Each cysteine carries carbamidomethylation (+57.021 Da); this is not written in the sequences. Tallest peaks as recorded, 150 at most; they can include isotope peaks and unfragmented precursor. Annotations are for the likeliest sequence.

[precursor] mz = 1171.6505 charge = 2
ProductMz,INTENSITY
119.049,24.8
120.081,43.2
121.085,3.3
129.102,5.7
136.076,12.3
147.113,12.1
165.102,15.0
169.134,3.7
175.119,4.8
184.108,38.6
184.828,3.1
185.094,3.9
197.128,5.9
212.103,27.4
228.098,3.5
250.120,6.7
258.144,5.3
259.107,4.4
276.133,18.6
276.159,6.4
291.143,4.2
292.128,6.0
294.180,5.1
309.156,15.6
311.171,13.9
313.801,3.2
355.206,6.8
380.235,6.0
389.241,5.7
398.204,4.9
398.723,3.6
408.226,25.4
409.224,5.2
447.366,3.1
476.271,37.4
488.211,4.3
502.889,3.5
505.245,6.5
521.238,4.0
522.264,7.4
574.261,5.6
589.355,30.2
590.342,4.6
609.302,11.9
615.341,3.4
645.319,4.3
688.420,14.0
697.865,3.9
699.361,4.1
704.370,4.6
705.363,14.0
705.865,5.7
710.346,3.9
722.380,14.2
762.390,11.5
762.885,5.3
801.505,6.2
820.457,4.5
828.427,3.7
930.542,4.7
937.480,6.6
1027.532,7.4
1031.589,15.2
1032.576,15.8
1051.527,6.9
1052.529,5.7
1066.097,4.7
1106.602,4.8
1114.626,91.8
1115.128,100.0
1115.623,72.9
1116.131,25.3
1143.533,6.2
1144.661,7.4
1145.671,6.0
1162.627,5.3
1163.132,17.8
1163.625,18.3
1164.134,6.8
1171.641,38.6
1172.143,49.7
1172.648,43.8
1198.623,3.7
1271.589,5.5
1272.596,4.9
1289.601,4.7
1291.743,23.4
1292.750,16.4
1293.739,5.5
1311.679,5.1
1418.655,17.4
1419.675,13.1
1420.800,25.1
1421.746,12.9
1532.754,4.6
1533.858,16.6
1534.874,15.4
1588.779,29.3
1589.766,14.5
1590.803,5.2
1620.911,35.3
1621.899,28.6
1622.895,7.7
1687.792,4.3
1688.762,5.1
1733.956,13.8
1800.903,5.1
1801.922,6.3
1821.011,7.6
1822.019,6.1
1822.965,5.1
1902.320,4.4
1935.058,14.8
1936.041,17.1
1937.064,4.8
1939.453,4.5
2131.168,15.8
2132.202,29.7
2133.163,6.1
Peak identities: y1 +K (147.11) | y2 +E (276.16) | y3 +L (389.24) | y4 +S (476.27) | y5 +I (589.36) | y6 +V (688.42) | y7 +L (801.51) | y8 +E (930.54) | y9 +T (1031.59) | y10 +L (1144.66) | y11 +F (1291.74) | y12 +E (1420.80) | y13 +L (1533.86) | y14 +S (1620.91) | y15 +L (1733.96) | y16 +S (1821.01) | y17 +N (1935.06) | y19 +PV (2131.17) | y19(2+) (1066.10) | y20(2+) +P (1114.63) | b2 +NP (212.10) | b3 +P (309.16) | b4 +V (408.23) | b5 +N (522.26) | b6 +S (609.30) | b7 +L (722.38) | b10 +SLE (1051.53) | b11 +F (1198.62) | b12 +L (1311.68) | y1-H2O (129.10) | y2-H2O (258.14) | b3-H2O (291.14) | b3-NH3 (292.13) | b5-NH3 (505.25) | b7-H2O (704.37) | b7-NH3 (705.36) | a2 (184.11) | precursor-H2O(2+) (1162.63) | precursor-NH3(2+) (1163.13) | precursor(2+) (1171.64) | internal PV-CO (169.13) | internal PV (197.13) | internal PPV (294.18) | internal PVN (311.17) | internal PVNS (398.20) | F immonium (120.08) | F immonium iso1 (121.09) | b10 iso1 (1052.53) | y20(2+) iso1 (1115.13) | y20(2+) iso2 (1115.62) | y20(2+) iso3 (1116.13) | y10 iso1 (1145.67) | precursor-NH3(2+) iso1 (1163.63) | precursor-NH3(2+) iso2 (1164.13) | precursor(2+) iso1 (1172.14) | precursor(2+) iso2 (1172.65) | y11 iso1 (1292.75) | y13 iso1 (1534.87) | y16 iso1 (1822.02)
Likeliest peptide: NPPVNSLSLEFLTELVISLEK [near certain]
Precursor mass error: +3.6 ppm
Cleavages seen: 20 of 20
Species: Homo sapiens
Order not fixed by the main ion series: none

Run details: The biological source of the sample is Homo sapiens. Conditions of this sample: material: cell line; strain: TOV112DR. Peptides were produced with trypsin as the protease. Fragmented using HCD.